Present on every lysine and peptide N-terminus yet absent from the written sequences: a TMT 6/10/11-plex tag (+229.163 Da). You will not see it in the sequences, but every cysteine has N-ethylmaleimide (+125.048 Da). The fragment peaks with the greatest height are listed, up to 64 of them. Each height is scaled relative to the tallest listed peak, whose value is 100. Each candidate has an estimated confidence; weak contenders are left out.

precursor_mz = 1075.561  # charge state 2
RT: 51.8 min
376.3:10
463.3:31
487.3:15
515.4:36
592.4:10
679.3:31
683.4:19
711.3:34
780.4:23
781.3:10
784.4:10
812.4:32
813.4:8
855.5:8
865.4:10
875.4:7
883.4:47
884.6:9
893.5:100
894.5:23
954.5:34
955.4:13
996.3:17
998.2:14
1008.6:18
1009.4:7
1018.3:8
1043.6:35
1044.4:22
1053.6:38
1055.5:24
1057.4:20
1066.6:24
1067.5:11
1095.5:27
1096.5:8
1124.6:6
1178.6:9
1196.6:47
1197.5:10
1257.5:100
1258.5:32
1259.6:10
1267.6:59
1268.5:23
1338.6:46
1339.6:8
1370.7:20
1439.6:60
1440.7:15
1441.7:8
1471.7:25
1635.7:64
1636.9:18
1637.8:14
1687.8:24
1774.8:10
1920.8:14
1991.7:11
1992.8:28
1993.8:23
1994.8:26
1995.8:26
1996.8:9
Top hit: GCPVTAATSDLTSESK
Estimated confidence: high, 99%
Modified residues: only the fixed ones
Chemical formula: C85[13C]8H154N20[15N]2O33S
Monoisotopic mass: 2149.0978 Da
Explained intensity: 78%
Bond coverage: 13 of 15
Protein's organism: Mus musculus
Precursor neutral mass: 2149.107 Da
Explained peaks: [(376.3, "y1"), (463.3, "y2"), (592.4, "y3"), (679.3, "y4"), (780.4, "y5"), (893.5, "y6"), (1008.6, "y7"), (1095.5, "y8"), (1196.6, "y9"), (1267.6, "y10"), (1338.6, "y11"), (1439.6, "y12"), (1635.7, "y14"), (515.4, "b2"), (711.3, "b4"), (812.4, "b5"), (883.4, "b6"), (954.5, "b7"), (1055.5, "b8"), (1257.5, "b10"), (1370.7, "b11"), (1471.7, "b12"), (1687.8, "b14"), (1774.8, "b15"), (875.4, "y6-H2O"), (1178.6, "y9-H2O"), (865.4, "b6-H2O"), (1124.6, "b9-H2O"), (487.3, "a2"), (683.4, "a4"), (784.4, "a5"), (855.5, "a6"), (1066.6, "parent-H2O++"), (781.3, "y5 iso1"), (813.4, "b5 iso1"), (894.5, "y6 iso1"), (955.4, "b7 iso1"), (1009.4, "y7 iso1"), (1096.5, "y8 iso1"), (1197.5, "y9 iso1"), (1258.5, "b10 iso1"), (1268.5, "y10 iso1"), (1339.6, "y11 iso1"), (1440.7, "y12 iso1"), (1636.9, "y14 iso1")]

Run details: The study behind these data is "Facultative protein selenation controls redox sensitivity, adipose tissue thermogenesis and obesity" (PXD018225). Taxonomy: Mus musculus. The proteins had been digested by trypsin. The spectra come from LTQ Orbitrap Velos, and fragmentation was by CID. Fragment masses are of low resolution, good to about 0.5 m/z.